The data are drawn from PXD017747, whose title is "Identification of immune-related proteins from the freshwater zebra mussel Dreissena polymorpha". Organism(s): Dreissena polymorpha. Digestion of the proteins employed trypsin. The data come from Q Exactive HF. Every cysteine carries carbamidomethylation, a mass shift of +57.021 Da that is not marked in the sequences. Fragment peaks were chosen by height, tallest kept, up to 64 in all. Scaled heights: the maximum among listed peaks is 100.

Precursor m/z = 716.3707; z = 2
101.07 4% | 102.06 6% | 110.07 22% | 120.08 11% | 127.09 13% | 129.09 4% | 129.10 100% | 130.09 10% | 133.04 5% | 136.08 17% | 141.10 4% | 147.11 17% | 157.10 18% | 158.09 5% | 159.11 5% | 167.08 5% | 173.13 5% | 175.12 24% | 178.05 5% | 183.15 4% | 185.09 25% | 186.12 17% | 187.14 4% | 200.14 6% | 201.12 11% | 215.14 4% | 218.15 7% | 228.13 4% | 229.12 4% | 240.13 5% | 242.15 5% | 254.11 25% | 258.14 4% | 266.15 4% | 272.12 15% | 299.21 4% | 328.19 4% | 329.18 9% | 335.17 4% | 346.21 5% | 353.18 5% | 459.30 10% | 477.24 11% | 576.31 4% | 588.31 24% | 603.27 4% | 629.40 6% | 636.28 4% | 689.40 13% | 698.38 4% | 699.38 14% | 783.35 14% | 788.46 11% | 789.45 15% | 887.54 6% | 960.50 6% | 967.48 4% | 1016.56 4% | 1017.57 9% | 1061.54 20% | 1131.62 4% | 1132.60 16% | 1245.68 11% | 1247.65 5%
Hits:
  SPSVTSEDGLIQAK	0.99
PTMs: none
Molecular formula: C60H102N16O24
Error: +1.1 ppm
Intensity explained: 46%
Bonds covered: 9 of 13
Protein match: Uncharacterized protein (DPMN_120838, A0A9D4GPP2)
Location: 70-83
Species: Dreissena polymorpha
Measured neutral mass: 1430.727 Da
Order taken from the database: S1-P2, S6-D8, G9-L10
Assigned peaks: y1-H2O = 129.10; b2 = 185.09; b3-H2O = 254.11; y10 = 1061.54; a2 = 157.10; y1 = 147.11; b3 = 272.12; y2-NH3 = 201.12; y1-NH3 = 130.09; y4 = 459.30; y3-NH3 = 329.18; y2 = 218.15; immonium E = 102.06; y9 = 960.50; y6 = 629.40; y2-H2O = 200.14; y3 = 346.21; b2-H2O = 167.08; b4-H2O = 353.18; y12 = 1247.65; immonium Q = 101.07